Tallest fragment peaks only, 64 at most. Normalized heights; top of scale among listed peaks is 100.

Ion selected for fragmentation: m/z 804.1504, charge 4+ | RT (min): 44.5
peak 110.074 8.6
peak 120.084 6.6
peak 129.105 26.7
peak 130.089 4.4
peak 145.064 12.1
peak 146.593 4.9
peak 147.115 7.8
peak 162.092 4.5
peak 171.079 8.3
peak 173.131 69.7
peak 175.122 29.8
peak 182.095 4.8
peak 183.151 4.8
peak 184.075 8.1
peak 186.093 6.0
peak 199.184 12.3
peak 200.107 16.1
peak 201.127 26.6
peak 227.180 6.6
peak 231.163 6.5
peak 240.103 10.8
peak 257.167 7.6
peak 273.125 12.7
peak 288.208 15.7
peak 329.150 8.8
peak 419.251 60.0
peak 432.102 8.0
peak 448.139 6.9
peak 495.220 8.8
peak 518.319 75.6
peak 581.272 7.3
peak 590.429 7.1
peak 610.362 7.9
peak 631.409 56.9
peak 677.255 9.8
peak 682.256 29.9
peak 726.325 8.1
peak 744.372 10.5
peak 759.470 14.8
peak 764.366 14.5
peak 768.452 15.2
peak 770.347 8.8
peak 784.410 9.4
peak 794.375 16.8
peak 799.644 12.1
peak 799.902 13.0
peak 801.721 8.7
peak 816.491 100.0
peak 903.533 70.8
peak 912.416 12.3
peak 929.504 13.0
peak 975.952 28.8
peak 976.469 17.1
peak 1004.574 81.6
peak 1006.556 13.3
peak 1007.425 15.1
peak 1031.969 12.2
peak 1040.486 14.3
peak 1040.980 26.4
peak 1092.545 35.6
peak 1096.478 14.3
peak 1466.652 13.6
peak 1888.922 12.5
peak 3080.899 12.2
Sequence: GSGAC[Carbamidomethyl]LHPLDSLEQKETQEQTSGQLVMLR with an M+1 precursor (85%); or anything else (15%)
Modifications: carbamidomethylation on C5 | Formula: C133H222N40O48S2 | Theoretical neutral mass: 3211.5602 Da | Explained intensity: 49% | Cleavages seen: 12 of 28 | Protein: EF-hand calcium-binding domain-containing protein 4B (CRACR2A, Q9BSW2) | Neutral mass: 3212.572 Da (M+1 peak) | Order not fixed by the main ion series: G1-S2, G3-A4, C5-Q18, E19-Q20
Peak annotations: y7 (816.491), y9 (1004.574), y4 (518.319), y8 (903.533), y3 (419.251), y5 (631.409), y1 (175.122), b18^2 (976.469), y2 (288.208), y6 (759.470), prec-NH3^4+i (799.902), y16-H2O^2 (929.504), b4 (273.125), b2 (145.064), prec-NH3^4 (799.644), imm(H) (110.074), b3-H2O (184.075)

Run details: The material is from Homo sapiens. Peptides were produced with trypsin as the protease. The data were collected using HCD fragmentation.